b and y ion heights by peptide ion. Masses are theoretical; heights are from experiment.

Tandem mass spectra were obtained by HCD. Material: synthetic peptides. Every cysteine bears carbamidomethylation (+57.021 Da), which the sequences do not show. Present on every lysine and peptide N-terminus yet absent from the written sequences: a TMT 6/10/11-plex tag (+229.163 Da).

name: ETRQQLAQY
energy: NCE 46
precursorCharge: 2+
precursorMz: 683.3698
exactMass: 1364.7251
mz_values: [359.2128, 616.3616, 436.7430, 460.2605, 744.4202, 182.0812, 372.7137, 493.2850, 872.4788, 1007.5269, 528.8036, 985.5628, 310.1397, 906.4792, 592.8329, 1056.6000, 381.1768]
intensity_values: [100, 74, 71, 60, 55, 44, 34, 21, 18, 18, 13, 6, 5, 5, 3, 3, 2]
ion: ["b(1)", "b(3)", "b(5)(2+)", "b(2)", "b(4)", "y(1)", "b(4)(2+)", "b(6)(2+)", "b(5)", "y(8)", "b(7)(2+)", "b(6)", "y(2)", "y(7)", "b(8)(2+)", "b(7)", "y(3)"]

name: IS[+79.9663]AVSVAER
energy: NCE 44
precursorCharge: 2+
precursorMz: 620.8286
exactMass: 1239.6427
mz_values: [175.1190, 343.2543, 375.1987, 561.2991, 731.4046, 660.3675, 304.1616, 474.2671, 510.2526, 680.3582]
intensity_values: [100, 27, 11, 11, 11, 8, 7, 5, 3, 3]
ion: ["y(1)", "b(1)", "y(3)", "y(5)", "y(7)", "y(6)", "y(2)", "y(4)", "b(2)", "b(4)"]

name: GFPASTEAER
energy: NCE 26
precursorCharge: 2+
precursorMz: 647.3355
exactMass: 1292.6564
mz_values: [1119.5520, 860.4108, 434.2601, 175.1190, 919.4723, 375.1987, 287.1917, 990.5094, 602.3500, 1007.4792, 790.4297, 689.3820, 504.2412]
intensity_values: [100, 98, 86, 83, 72, 64, 25, 24, 13, 12, 10, 9, 8]
ion: ["b(9)", "y(8)", "b(2)", "y(1)", "b(7)", "y(3)", "b(1)", "b(8)", "b(4)", "y(9)", "b(6)", "b(5)", "y(4)"]

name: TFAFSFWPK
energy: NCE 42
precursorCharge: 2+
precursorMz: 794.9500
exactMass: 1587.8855
mz_values: [473.3285, 549.3234, 376.2757, 478.2863, 783.4238, 331.2179, 696.3918, 930.4922, 659.4078, 447.2578, 806.4763, 893.5082, 1040.5767, 1116.5715]
intensity_values: [100, 56, 50, 42, 42, 40, 37, 11, 9, 4, 3, 2, 2, 2]
ion: ["y(2)", "b(3)", "y(1)", "b(2)", "b(5)", "b(1)", "b(4)", "b(6)", "y(3)", "y(5)(2+)", "y(4)", "y(5)", "y(6)", "b(7)"]

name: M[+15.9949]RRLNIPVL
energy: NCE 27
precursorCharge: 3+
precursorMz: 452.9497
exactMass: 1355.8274
mz_values: [613.3737, 132.1019, 515.3131, 328.2231, 458.7711, 563.8395]
intensity_values: [100, 86, 43, 18, 14, 4]
ion: ["b(8)(2+)", "y(1)", "b(6)(2+)", "y(3)", "b(5)(2+)", "b(7)(2+)"]

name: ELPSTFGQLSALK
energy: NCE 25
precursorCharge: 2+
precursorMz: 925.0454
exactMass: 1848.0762
mz_values: [472.2969, 1377.7939, 359.2128, 376.2757, 689.4006, 647.4290, 945.5930, 745.9426, 1490.8781, 489.3598, 1473.8151, 904.4977, 1092.6615, 1202.6619, 1360.7310, 473.3002, 757.4293, 760.5130, 560.3969, 1089.5778, 656.3817, 1289.6938, 1193.7091, 1280.7412, 888.5716, 961.5192, 569.3496]
intensity_values: [100, 77, 35, 31, 20, 19, 19, 18, 15, 14, 14, 13, 11, 11, 11, 10, 10, 10, 9, 9, 6, 6, 5, 5, 4, 4, 3]
ion: ["b(2)", "y(11)", "b(1)", "y(1)", "y(11)(2+)", "y(4)", "y(7)", "y(12)(2+)", "y(12)", "y(2)", "b(12)", "b(6)", "y(8)", "b(9)", "b(11)", "y(7)(2+)", "b(5)", "y(5)", "y(3)", "b(8)", "b(4)", "b(10)", "y(9)", "y(10)", "y(6)", "b(7)", "b(3)"]

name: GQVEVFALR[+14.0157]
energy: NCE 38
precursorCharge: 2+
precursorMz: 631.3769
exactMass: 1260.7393
mz_values: [189.1346, 643.3613, 742.4297, 415.2502, 514.3187, 960.5352, 287.1917, 889.4981, 619.3926, 520.3242, 748.4352, 373.2558, 847.5036, 302.2187, 975.5622, 1073.6193]
intensity_values: [100, 51, 36, 25, 17, 17, 16, 13, 11, 5, 5, 4, 4, 3, 2, 2]
ion: ["y(1)", "b(4)", "b(5)", "b(2)", "b(3)", "b(7)", "b(1)", "b(6)", "y(5)", "y(4)", "y(6)", "y(3)", "y(7)", "y(2)", "y(8)", "b(8)"]

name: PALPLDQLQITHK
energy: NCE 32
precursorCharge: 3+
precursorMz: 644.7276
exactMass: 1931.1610
mz_values: [511.3441, 614.3823, 513.3347, 376.2757, 964.5665, 836.5079, 727.4664, 721.4810, 257.1710, 307.6948, 855.5250, 1077.6505, 398.2601, 364.2368, 1205.7091, 428.2661, 711.4193, 484.8082, 548.8375, 968.6090, 1318.7932, 1421.8314, 606.3509, 1419.8409]
intensity_values: [100, 88, 65, 48, 48, 46, 44, 27, 25, 25, 23, 23, 15, 12, 12, 10, 10, 8, 8, 6, 4, 4, 2, 2]
ion: ["b(3)", "y(3)", "y(2)", "y(1)", "b(7)", "b(6)", "y(4)", "b(5)", "y(2)(2+)", "y(3)(2+)", "y(5)", "b(8)", "b(2)", "y(4)(2+)", "b(9)", "y(5)(2+)", "y(10)(2+)", "y(6)(2+)", "y(7)(2+)", "y(6)", "b(10)", "y(10)", "y(8)(2+)", "b(11)"]